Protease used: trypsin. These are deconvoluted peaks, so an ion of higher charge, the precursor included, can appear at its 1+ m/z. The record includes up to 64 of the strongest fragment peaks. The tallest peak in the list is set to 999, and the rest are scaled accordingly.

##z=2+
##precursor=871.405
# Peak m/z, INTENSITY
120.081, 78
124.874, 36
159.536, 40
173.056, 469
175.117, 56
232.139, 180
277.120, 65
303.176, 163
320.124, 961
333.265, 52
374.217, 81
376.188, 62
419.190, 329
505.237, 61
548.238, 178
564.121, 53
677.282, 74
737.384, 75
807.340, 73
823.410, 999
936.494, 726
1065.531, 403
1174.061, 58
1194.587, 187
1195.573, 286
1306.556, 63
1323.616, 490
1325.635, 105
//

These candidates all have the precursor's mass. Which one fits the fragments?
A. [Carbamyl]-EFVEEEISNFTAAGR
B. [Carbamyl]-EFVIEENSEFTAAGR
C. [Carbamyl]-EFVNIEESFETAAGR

Best fit: A

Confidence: 90%
Explained peaks:
120.08,immonium F
173.06,b1
175.12,y1
232.14,y2
303.18,y3
320.12,b2
374.22,y4
376.19,int. FVE
419.19,b3
548.24,b4
677.28,b5
823.41,y8
936.49,y9
1065.53,y10
1194.59,y11
1323.62,y12